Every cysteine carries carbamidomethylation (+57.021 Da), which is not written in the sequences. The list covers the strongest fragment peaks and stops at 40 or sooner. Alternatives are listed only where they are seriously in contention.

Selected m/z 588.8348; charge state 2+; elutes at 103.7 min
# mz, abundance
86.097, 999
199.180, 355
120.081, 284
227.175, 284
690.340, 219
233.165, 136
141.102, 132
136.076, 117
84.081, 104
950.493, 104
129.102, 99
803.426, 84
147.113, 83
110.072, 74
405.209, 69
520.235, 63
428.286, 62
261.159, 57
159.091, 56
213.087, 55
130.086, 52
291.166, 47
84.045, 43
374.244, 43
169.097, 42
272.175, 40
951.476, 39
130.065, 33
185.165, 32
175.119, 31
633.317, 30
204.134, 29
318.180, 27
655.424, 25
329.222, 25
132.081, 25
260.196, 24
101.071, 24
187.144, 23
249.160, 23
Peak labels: 147.11 (y1+) | 204.13 (y2+) | 291.17 (y3+) | 405.21 (y4+) | 520.24 (y5+) | 633.32 (y6+) | 690.34 (y7+) | 803.43 (y8+) | 950.49 (y9+) | 227.18 (b2+) | 374.24 (b3+) | 129.10 (y1-H2O+) | 130.09 (y1-NH3+) | 199.18 (a2+) | 233.17 (int LF-CO) | 261.16 (int LF) | 318.18 (int FLG) | 84.08 (Imm-K-NH3) | 86.10 (Imm-L/I) | 120.08 (Imm-F)
Proposed sequence: ILFLGLDNSGK
Probability: 99%
Competing matches: none
Monoisotopic mass: 1175.6550 Da; Precursor error: +0.0 ppm; Explained intensity: 77%; Backbone bonds with an ion: 9 of 10; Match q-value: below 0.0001; Taxon: Glycine max

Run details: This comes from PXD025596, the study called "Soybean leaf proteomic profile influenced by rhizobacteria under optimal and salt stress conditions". The sample under study is from Glycine max. The sample: material: leaf; setting: growth chamber, vermiculite; time: 28 days after planting. Peptides were generated by digestion with trypsin. The mass spectrometer was Q Exactive HF.